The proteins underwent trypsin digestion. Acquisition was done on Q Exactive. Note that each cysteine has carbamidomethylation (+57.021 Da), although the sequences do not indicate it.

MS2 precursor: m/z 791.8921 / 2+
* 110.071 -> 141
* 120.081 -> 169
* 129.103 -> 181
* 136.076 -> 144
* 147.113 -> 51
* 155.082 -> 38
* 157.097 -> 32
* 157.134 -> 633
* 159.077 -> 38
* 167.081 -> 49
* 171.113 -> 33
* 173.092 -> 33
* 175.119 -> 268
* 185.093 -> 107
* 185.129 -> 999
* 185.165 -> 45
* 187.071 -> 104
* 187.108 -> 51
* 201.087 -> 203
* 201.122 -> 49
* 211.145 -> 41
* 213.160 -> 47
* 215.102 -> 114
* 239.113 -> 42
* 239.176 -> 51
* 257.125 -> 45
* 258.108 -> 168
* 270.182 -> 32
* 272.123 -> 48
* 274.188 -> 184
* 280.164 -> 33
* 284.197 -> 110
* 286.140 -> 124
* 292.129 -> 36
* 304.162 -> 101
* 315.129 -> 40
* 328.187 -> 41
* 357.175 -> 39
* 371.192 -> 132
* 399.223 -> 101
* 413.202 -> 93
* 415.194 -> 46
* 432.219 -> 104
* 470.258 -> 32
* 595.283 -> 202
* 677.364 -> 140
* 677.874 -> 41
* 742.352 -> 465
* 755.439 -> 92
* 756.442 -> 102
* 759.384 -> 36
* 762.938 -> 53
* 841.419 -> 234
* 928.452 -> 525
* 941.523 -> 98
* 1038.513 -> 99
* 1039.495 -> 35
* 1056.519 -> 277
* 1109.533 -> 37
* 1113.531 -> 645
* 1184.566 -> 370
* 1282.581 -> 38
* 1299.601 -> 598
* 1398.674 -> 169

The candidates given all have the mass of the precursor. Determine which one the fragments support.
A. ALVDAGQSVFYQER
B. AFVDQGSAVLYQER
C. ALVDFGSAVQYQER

Select A (ALVDAGQSVFYQER). Matching b and y ions: 16 for A, 4 for B and 10 for C.

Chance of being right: 90%
What each peak is:
120.081  F immonium
136.076  Y immonium
157.134  a2
159.077  int. DA-CO
175.119  y1
185.129  b2
185.165  int. LV-CO
187.071  int. DA
187.108  int. SV
213.160  int. LV
215.102  int. VD
257.125  int. AGQ
258.108  int. QE
284.197  b3
286.140  int. VDA
292.129  int. YQ
304.162  y2
328.187  int. LVD
399.223  b4
415.194  y3-NH3
432.219  y3
470.258  b5
595.283  y4
742.352  y5
841.419  y6
928.452  y7
1039.495  y8-NH3
1056.519  y8
1113.531  y9
1184.566  y10
1282.581  y11-NH3
1299.601  y11
1398.674  y12